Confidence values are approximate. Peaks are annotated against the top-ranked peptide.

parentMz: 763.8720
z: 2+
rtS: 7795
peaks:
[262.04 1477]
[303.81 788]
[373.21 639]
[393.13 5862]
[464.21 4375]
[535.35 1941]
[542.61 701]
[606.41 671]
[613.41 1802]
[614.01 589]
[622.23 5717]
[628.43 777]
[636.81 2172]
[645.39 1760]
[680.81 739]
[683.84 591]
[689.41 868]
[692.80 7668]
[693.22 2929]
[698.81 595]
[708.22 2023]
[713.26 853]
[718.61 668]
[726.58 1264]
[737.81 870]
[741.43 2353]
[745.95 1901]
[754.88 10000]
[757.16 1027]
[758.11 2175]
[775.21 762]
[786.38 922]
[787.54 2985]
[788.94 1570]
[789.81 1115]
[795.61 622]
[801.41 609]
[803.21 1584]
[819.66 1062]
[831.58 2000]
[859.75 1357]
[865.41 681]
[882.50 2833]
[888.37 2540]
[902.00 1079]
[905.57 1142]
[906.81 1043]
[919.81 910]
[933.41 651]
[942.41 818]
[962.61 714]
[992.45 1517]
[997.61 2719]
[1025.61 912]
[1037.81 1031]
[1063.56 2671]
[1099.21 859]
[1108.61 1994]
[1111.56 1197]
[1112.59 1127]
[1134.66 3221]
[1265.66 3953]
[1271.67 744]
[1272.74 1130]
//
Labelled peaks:
262.04: y2
393.13: y3
464.21: y4
535.35: y5
622.23: y6
628.43: b6-NH3
645.39: b6
683.84: y12-H2O²⁺
692.80: y12²⁺
741.43: b7-NH3
754.88: prec-H2O²⁺
865.41: y8-NH3
882.50: y8
888.37: b8-NH3
905.57: b8
992.45: b9
997.61: y9
1063.56: b10
1111.56: y10
1134.66: b11
1265.66: b12
1271.67: y11
Proposed peptides:
* AALC(+57.02)NDLFSAAMSR - secure, 99%
Modified residues: carbamidomethylation on C4
Chemical formula: C63H103N19O21S2
Monoisotopic mass: 1525.7017 Da
Matched intensity: 57%
Bonds covered: 10 of 13
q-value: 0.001
Measured neutral mass: 1525.729 Da
Residues whose order the peaks leave open: L7-F8, S13-R14

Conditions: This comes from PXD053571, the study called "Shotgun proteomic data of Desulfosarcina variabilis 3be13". The sample was prepared from Desulfosarcina variabilis str. Montpellier. The sample: strain: 3be13; material: cell pellet. The proteins underwent trypsin digestion. These spectra were measured on Bruker Daltonics amaZon series. Fragment masses are of low resolution, good to about 0.5 m/z.